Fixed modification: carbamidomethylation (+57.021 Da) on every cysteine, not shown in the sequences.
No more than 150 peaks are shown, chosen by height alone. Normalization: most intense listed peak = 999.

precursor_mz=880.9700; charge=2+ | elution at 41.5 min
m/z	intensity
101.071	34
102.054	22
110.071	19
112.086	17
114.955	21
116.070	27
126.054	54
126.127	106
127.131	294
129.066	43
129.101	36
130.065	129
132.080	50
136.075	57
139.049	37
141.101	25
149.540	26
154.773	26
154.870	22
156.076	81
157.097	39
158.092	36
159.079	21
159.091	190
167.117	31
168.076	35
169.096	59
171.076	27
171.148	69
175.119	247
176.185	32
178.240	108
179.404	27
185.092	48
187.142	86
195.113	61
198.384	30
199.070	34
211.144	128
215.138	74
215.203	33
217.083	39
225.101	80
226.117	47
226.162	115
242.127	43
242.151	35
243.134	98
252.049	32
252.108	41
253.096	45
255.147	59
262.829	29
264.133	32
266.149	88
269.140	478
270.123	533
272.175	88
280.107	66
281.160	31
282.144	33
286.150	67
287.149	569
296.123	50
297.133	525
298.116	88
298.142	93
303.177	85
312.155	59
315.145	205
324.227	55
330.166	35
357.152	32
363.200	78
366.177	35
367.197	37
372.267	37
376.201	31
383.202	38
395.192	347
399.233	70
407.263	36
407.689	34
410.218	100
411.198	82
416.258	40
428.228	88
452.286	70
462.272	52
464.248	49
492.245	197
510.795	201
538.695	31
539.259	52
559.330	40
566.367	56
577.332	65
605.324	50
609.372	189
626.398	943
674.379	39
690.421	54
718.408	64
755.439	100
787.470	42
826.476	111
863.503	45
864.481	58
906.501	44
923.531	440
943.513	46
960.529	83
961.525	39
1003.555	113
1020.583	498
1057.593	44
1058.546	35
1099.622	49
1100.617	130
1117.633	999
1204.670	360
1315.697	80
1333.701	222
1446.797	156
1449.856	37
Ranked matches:
- QWIESPPPAEPLLQR [99%]
Molecular formula: C81H125N21O23
Mass error: -0.2 ppm
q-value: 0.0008
Protein match: biotin carboxylase (KCV87_34620, A0AA45R489)
Position in protein: 837-851
Measured neutral mass: 1759.925 Da
Order taken from the database: Q1-W2, P11-L12
Assignments: y1 at 175.119, y2 at 303.177, y3 at 416.258, y5 at 626.398, y6 at 755.439, y7 at 826.476, y8 at 923.531, y8^2+ at 462.272, y9 at 1020.583, y9^2+ at 510.795, y10 at 1117.633, y11 at 1204.670, y12 at 1333.701, y13 at 1446.797, b2 at 315.145, b3 at 428.228, y1-17 at 158.092, y2-17 at 286.150, y3-17 at 399.233, y5-17 at 609.372, y8-17 at 906.501, y9-17 at 1003.555, y10-18 at 1099.622, y10-17 at 1100.617, y12-18 at 1315.697, b2-18 at 297.133, b2-17 at 298.116, b3-18 at 410.218, b3-17 at 411.198, b4-18 at 539.259, a1 at 101.071, a2 at 287.149, int(PA-28) at 141.101, int(SP-28) at 157.097, int(PP-28) at 167.117, int(PA) at 169.096, int(SP) at 185.092, int(PP) at 195.113, int(ES-18) at 199.070, int(PL) at 211.144, int(IE-28) at 215.138, int(ES) at 217.083, int(LQ) at 242.151, int(IE) at 243.134, int(SPP-18) at 264.133, int(PPA) at 266.149, int(SPP) at 282.144, int(PAE) at 298.142, int(IES-18) at 312.155, int(PLL) at 324.227, int(IES) at 330.166, int(PPPA) at 363.200, int(PPAE) at 395.192, int(PLLQ) at 452.286, int(PPPAE) at 492.245, int(PPAEPL) at 605.324, Imm-E at 102.054, Imm-R-17 at 112.086, Imm-W at 159.091

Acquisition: Sample from Actinosynnema pretiosum. Mycelial lysate incubated with probe, UV 365 nm crosslinking, click to biotin-azide, streptavidin enrichment, on-bead trypsin digestion, TMT 126 (dead-YNE) / 127 (QG-YNE) labelling; nanoLC PepMap C18, Orbitrap Fusion Lumos. Sample conditions: strain: ATCC 31280; material: mycelium cell lysate; genotype: wild type; extract: photoaffinity probe pull-down, streptavidin enrichment; tmt mix: dead-YNE control probe (126) and QG-YNE AP-3 probe (127). Digestion enzyme: trypsin. Data were collected with HCD fragmentation on Orbitrap Fusion Lumos.